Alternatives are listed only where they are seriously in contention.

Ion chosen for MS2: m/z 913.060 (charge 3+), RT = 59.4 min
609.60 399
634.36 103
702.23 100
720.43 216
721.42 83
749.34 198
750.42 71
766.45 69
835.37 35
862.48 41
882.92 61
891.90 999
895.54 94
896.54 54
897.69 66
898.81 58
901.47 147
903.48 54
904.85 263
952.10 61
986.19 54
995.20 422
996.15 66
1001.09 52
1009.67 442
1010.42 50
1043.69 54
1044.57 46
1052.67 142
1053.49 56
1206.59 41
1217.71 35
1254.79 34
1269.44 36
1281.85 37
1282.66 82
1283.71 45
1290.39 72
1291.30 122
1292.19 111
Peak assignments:
mz,ion
634.36,b4
720.43,y7
721.42,y7 isotope
749.34,b5
750.42,b5 isotope
766.45,y15++
835.37,y8
862.48,b6
952.10,b16++
995.20,y19++
1009.67,b17++
1052.67,y20++
1206.59,b9
Putative peptide: [+229.1629]-GTMDDISQEEGSSQGEDSVSGSQR, carrying a sodium ion in place of a proton (+21.982 Da) at an undetermined site (0.40); or another sequence or form (0.60)
Neutral mass: 2736.158 Da

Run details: The sample under study is from Homo sapiens. Cleavage enzyme: trypsin. Fragmentation by CID; spectra measured on Orbitrap Fusion Lumos. Fragments were measured at unit resolution, so match them within 0.5 m/z.